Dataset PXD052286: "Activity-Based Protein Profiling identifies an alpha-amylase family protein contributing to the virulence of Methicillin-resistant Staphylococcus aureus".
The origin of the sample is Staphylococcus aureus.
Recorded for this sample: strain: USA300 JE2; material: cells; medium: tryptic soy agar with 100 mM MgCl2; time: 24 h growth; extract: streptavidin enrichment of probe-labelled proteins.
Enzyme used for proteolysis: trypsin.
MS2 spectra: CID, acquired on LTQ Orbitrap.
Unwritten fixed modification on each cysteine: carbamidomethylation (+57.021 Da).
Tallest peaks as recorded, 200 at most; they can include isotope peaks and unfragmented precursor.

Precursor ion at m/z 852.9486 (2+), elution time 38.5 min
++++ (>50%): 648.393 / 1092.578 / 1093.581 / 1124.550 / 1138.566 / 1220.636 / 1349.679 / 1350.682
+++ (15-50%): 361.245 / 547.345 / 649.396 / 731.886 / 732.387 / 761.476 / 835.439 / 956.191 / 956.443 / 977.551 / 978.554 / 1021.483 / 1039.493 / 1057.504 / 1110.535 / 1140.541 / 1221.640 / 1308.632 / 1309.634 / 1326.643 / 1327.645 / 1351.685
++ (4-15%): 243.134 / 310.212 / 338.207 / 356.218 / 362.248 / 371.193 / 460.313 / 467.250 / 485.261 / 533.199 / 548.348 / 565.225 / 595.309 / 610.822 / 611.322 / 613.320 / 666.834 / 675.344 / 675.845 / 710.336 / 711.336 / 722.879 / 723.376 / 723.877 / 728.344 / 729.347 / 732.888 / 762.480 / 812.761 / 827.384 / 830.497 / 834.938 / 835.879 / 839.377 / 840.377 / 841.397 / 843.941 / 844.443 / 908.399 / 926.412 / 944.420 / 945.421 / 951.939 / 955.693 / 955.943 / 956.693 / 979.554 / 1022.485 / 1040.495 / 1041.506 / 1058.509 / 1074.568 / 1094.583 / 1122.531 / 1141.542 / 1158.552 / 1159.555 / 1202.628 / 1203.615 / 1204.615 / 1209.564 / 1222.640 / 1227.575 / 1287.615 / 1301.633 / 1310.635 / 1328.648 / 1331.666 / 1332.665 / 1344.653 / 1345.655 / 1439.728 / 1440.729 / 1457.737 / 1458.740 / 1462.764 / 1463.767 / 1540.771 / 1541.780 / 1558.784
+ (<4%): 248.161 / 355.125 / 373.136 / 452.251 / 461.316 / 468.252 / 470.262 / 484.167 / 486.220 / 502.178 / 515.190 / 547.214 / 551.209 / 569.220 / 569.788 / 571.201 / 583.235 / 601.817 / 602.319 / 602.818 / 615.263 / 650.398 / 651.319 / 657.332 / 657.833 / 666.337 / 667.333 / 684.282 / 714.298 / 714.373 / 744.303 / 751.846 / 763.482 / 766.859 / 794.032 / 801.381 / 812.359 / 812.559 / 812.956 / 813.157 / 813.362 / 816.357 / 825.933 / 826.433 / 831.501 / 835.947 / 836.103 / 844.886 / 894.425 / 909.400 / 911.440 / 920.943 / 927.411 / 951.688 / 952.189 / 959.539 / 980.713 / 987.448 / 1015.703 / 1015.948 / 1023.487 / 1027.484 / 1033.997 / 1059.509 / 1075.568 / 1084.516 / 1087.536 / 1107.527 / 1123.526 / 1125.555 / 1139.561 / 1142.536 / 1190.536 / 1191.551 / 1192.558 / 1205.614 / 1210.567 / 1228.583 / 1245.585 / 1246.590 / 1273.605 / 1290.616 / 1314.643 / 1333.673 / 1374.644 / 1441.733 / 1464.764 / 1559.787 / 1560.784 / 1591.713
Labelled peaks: 248.16 (y2 +TK), 361.25 (y3 +L), 460.31 (y4 +V), 547.35 (y5 +S), 648.39 (y6 +T), 761.48 (y7 +I), 977.55 (y9 +ES), 1092.58 (y10 +D), 1220.64 (y11 +Q), 610.82 (y11^2+), 1349.68 (y12 +E), 675.34 (y12^2+), 1462.76 (y13 +I), 731.89 (y13^2+), 243.13 (b2 +EL), 356.22 (b3 +I), 485.26 (b4 +E), 613.32 (b5 +Q), 728.34 (b6 +D), 944.42 (b8 +ES), 1057.50 (b9 +I), 1158.55 (b10 +T), 1245.59 (b11 +S), 1344.65 (b12 +V), 1457.74 (b13 +L), 1558.78 (b14 +T), 830.50 (y8-H2O), 959.54 (y9-H2O), 1074.57 (y10-H2O), 1202.63 (y11-H2O), 1203.62 (y11-NH3), 601.82 (y11-H2O^2+), 1331.67 (y12-H2O), 666.34 (y12-H2O^2+), 666.83 (y12-NH3^2+), 722.88 (y13-H2O^2+), 723.38 (y13-NH3^2+), 338.21 (b3-H2O), 467.25 (b4-H2O), 595.31 (b5-H2O), 710.34 (b6-H2O), 839.38 (b7-H2O), 926.41 (b8-H2O), 1039.49 (b9-H2O), 1140.54 (b10-H2O), 1227.58 (b11-H2O), 1326.64 (b12-H2O), 1439.73 (b13-H2O), 1540.77 (b14-H2O), 843.94 (parent-H2O^2+), 355.13 (int. EQD-H2O), 371.19 (int. IEQ), 373.14 (int. EQD), 486.22 (int. IEQD), 502.18 (int. EQDE), 362.25 (y3 iso1), 461.32 (y4 iso1), 468.25 (b4-H2O iso1), 548.35 (y5 iso1), 602.32 (y11-H2O^2+ iso1), 602.82 (y11-H2O^2+ iso2), 611.32 (y11^2+ iso1), 649.40 (y6 iso1), 650.40 (y6 iso2), 667.33 (y12-NH3^2+ iso1), 675.85 (y12^2+ iso1), 711.34 (b6-H2O iso1), 723.88 (y13-NH3^2+ iso1), 729.35 (b6 iso1), 732.39 (y13^2+ iso1), 732.89 (y13^2+ iso2), 762.48 (y7 iso1), 763.48 (y7 iso2), 831.50 (y8-H2O iso1), 840.38 (b7-H2O iso1), 844.44 (parent-H2O^2+ iso1), 927.41 (b8-H2O iso1), 945.42 (b8 iso1), 978.55 (y9 iso1), 979.55 (y9 iso2), 1040.50 (b9-H2O iso1), 1041.51 (b9-H2O iso2), 1058.51 (b9 iso1), 1059.51 (b9 iso2), 1075.57 (y10-H2O iso1), 1093.58 (y10 iso1), 1094.58 (y10 iso2), 1141.54 (b10-H2O iso1), 1142.54 (b10-H2O iso2), 1159.56 (b10 iso1), 1204.62 (y11-NH3 iso1), 1205.61 (y11-NH3 iso2), 1221.64 (y11 iso1), 1222.64 (y11 iso2), 1228.58 (b11-H2O iso1), 1246.59 (b11 iso1), 1327.65 (b12-H2O iso1), 1328.65 (b12-H2O iso2), 1332.67 (y12-H2O iso1), 1333.67 (y12-H2O iso2), 1345.66 (b12 iso1), 1350.68 (y12 iso1), 1351.69 (y12 iso2), 1440.73 (b13-H2O iso1), 1441.73 (b13-H2O iso2), 1458.74 (b13 iso1), 1463.77 (y13 iso1), 1464.76 (y13 iso2), 1541.78 (b14-H2O iso1), 1559.79 (b14 iso1), 1560.78 (b14 iso2)
Rank 1: ELIEQDESITSVLTK (0.99)
Formula: C73H125N17O29 | Precursor error: -0.2 ppm | Intensity explained: 72% | Bonds covered: 12 of 14 | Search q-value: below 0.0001 | Protein's organism: Staphylococcus aureus | Residues the ladder does not order: E1-L2, E7-S8